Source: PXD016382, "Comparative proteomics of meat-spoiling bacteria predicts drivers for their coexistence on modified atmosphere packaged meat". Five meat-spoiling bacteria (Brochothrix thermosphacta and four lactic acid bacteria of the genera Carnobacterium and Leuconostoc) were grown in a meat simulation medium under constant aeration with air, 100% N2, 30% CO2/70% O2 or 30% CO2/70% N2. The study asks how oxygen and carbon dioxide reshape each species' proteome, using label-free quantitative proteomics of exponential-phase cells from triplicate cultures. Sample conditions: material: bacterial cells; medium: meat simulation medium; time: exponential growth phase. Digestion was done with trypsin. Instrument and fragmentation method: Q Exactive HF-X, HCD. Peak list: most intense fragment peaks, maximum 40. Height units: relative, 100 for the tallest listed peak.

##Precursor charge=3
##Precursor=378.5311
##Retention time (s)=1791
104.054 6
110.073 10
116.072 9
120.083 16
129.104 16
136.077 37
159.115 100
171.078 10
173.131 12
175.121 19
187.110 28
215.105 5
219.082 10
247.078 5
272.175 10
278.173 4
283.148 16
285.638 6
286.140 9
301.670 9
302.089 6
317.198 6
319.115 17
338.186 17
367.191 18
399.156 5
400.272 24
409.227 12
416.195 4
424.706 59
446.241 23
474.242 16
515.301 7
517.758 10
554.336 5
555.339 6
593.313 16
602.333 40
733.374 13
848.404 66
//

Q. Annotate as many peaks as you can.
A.
104.054 immonium M
159.115 a2
175.121 y1
187.110 b2
215.105 internal VN[+0.9840]
219.082 internal MS
247.078 internal N[+0.9840]M
272.175 y2
301.670 y5++
367.191 y6++
400.272 y3
416.195 y7-NH3++
424.706 y7++
474.242 y8++
515.301 y4
517.758 y9++
602.333 y5
733.374 y6
848.404 y7

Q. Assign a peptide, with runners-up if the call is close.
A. VSVN[+0.9840]MSDKPR - 0.99

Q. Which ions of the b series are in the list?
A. b2.

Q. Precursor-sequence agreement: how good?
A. Since the calculated m/z is 378.5255, the error works out to +14.8 ppm.